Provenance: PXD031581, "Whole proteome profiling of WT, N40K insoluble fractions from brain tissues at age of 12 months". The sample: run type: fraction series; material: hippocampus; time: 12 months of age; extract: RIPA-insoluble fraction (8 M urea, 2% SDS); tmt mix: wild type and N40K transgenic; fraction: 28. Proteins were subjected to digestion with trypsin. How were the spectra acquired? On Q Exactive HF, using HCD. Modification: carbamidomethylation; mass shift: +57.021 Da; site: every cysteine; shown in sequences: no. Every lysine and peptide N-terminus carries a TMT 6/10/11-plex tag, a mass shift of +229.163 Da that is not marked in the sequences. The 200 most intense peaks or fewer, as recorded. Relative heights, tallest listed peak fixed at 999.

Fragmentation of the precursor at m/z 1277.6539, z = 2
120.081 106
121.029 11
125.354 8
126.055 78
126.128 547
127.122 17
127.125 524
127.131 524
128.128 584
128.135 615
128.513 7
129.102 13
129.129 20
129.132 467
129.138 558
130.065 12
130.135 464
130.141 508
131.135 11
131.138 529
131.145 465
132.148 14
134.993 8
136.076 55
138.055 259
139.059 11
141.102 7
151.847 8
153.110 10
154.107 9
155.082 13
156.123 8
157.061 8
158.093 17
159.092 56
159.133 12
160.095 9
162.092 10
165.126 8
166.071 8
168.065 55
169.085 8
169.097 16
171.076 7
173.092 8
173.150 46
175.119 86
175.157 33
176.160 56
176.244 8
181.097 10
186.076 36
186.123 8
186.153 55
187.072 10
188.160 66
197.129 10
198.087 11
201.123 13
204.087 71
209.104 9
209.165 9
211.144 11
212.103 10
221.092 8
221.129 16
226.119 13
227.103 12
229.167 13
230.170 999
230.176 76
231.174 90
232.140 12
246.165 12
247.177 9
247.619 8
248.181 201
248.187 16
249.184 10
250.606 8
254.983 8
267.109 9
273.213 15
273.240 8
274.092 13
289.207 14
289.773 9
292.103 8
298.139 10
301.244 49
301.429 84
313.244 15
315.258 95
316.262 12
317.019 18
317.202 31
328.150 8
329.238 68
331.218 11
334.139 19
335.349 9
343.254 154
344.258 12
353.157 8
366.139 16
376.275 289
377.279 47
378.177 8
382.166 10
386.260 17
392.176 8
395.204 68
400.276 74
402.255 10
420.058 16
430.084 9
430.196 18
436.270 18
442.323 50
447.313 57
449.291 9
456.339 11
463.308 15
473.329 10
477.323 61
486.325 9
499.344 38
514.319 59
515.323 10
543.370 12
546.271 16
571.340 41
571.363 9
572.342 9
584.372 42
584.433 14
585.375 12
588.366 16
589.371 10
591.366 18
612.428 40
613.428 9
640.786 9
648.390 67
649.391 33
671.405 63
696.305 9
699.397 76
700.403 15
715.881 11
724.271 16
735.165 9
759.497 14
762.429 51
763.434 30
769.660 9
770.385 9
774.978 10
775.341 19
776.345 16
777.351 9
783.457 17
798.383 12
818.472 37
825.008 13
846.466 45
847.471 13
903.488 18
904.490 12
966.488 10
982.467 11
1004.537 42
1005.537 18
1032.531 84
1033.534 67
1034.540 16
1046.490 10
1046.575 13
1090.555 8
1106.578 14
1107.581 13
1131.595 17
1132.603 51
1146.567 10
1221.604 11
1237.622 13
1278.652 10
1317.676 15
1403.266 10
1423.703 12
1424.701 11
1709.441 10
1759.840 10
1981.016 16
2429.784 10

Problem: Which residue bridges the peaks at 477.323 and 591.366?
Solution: The separation is 114.043, consistent with asparagine (N) at residue mass 114.043.

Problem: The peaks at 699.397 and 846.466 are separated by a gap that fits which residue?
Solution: The gap comes to 147.069. The residue that fits is phenylalanine (F), residue mass 147.068.

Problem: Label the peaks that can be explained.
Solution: 230.170 [tag ion], 128.135 [reporter ion], 128.128 [reporter ion], 129.138 [reporter ion], 126.128 [reporter ion], 131.138 [reporter ion], 127.131 [reporter ion], 127.125 [reporter ion], 130.141 [reporter ion], 129.132 [reporter ion], 131.145 [reporter ion], 130.135 [reporter ion], 376.275 [y1], 343.254 [b1], 120.081 [immonium F], 315.258 [a1], 231.174 [tag ion isotope], 1032.531 [b8], 699.397 [b5], 400.276 [b2], 1033.534 [b8 isotope], 648.390 [y4], 671.405 [a5], 477.323 [y2], 514.319 [b3], 159.092 [immonium W], 762.429 [y5], 377.279 [y1 isotope], 846.466 [b6], 1004.537 [a8], 571.340 [b4], 818.472 [a6], 649.391 [y4 isotope], 763.434 [y5 isotope], 129.129 [reporter ion], 334.139 [int(FGE)], 903.488 [b7], 1005.537 [a8 isotope], 591.366 [y3], 127.122 [reporter ion], 1131.595 [b9], 1034.540 [b8 2nd isotope], 1317.676 [b10], 700.403 [b5 isotope], 1106.578 [y8], 132.148 [reporter ion isotope], 847.471 [b6 isotope], 1237.622 [y9], 1107.581 [y8 isotope], 316.262 [a1 isotope], 1423.703 [y10], 904.490 [b7 isotope], 344.258 [b1 isotope], 1424.701 [y10 isotope], 131.135 [reporter ion], 515.323 [b3 isotope], 486.325 [a3], 572.342 [b4 isotope], 160.095 [immonium W isotope]

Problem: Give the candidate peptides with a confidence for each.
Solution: LGNGQFGEVWMGTWNGNTK 99%

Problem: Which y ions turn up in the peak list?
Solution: y1, y2, y3, y4, y5, y8, y9 and y10.

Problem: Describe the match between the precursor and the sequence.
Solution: Compared with the calculated m/z (1277.6493), the error amounts to +3.6 ppm.